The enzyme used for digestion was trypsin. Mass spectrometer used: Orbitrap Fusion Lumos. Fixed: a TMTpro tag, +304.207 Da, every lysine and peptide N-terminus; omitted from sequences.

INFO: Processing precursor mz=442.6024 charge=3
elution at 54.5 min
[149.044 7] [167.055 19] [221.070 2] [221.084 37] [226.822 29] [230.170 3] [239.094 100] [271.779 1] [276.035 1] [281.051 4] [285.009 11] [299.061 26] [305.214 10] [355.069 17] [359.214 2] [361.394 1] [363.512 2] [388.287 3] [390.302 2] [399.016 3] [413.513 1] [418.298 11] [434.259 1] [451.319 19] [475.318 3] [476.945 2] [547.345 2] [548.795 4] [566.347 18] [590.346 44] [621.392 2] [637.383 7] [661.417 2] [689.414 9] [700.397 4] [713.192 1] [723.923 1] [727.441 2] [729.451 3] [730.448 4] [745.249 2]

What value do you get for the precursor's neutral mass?
Neutral mass: 1324.785 Da; formula: (m/z − 1.00728) × 3.

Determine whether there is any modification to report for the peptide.
The answer is no.

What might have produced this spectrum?
IGDVADK, 98%

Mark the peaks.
{"305.214": "whole tag", "390.302": "a1", "418.298": "b1", "451.319": "y1", "475.318": "b2", "566.347": "y2", "590.346": "b3", "637.383": "y3", "661.417": "a4", "689.414": "b4"}

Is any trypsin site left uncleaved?
The peptide contains none.

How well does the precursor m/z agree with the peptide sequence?
By calculation the m/z is 442.6022, which means an error of +0.5 ppm.

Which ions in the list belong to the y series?
y1, y2 and y3.